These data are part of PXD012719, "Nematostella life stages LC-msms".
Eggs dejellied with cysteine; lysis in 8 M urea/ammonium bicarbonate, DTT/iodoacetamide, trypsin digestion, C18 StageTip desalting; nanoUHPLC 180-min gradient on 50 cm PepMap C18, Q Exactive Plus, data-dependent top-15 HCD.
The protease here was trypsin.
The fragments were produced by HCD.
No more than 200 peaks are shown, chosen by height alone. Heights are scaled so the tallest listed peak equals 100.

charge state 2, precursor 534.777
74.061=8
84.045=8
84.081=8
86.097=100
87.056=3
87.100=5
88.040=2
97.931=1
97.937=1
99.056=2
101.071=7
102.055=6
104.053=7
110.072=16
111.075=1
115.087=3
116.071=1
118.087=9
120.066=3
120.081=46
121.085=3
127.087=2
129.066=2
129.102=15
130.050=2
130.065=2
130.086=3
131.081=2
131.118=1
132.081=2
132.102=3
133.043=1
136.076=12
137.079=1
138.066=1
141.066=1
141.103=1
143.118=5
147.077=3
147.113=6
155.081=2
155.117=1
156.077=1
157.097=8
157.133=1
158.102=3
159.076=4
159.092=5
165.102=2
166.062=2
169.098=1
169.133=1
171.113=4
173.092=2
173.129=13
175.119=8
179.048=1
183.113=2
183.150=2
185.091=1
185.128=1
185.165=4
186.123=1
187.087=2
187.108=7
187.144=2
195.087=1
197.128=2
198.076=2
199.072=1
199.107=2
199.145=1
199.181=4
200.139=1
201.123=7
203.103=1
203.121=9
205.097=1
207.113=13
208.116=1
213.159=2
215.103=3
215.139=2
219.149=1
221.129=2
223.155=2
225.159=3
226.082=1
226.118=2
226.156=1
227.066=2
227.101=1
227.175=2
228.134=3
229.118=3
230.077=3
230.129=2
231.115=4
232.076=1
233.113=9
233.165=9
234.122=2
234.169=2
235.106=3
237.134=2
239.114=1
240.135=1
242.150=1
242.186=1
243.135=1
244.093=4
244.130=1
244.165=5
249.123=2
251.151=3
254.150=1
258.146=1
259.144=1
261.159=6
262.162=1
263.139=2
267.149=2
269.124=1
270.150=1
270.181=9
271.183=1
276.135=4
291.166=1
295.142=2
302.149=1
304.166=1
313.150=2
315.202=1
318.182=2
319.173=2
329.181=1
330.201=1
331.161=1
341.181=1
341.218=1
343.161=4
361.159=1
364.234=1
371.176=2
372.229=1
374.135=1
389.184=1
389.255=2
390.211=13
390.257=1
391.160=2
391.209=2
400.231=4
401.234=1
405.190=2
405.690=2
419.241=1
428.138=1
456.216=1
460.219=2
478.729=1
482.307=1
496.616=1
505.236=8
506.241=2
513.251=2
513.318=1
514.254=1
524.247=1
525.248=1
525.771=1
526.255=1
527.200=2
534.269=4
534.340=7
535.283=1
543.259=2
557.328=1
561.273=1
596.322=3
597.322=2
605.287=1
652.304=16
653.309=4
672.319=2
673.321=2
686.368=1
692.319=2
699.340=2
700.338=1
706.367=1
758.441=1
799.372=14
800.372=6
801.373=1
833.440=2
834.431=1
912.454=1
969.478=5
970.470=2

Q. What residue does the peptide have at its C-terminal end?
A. Arginine, R.

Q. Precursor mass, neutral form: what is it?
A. It comes to 1067.539 Da, via (m/z − 1.00728) × 2.

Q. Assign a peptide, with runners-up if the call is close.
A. VGLFFDAGSR (prob. 99%)

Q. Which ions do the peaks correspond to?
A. immonium L/I at 86.097; immonium F at 120.081; y6 at 652.304; a2 at 129.102; y7 at 799.372; y4 at 390.211; LF-CO internal at 233.165; b3 at 270.181; y5 at 505.236; y1 at 175.119; b2 at 157.097; AG-CO internal at 101.071; y7 M+1 at 800.372; LF internal at 261.159; y9 at 969.478; immonium L/I M+1 at 87.100; GL-CO internal at 143.118; GL internal at 171.113; DAG internal at 244.093; y6 M+1 at 653.309; immonium F M+1 at 121.085; FF internal at 295.142; y3 at 319.173; FF-CO internal at 267.149; LF-CO internal M+1 at 234.169; y5 M+1 at 506.241; FDAG internal at 391.160; immonium D at 88.040; GLF internal at 318.182; AG internal at 129.066; y8 at 912.454; b3 M+1 at 271.183; y3-NH3 at 302.149; LF internal M+1 at 262.162; y7 M+2 at 801.373; a3 at 242.186; prec-H2O++ at 525.771

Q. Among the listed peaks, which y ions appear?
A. y1, y3, y4, y5, y6, y7, y8 and y9.

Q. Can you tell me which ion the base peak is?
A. m/z 86.097 is assigned as immonium L/I, that is, the immonium ion of leucine or isoleucine.

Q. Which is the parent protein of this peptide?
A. Uncharacterized protein (NEMVEDRAFT_v1g243534, A7S8C3), residues 75 to 84.

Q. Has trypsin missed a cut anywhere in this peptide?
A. No missed cleavages.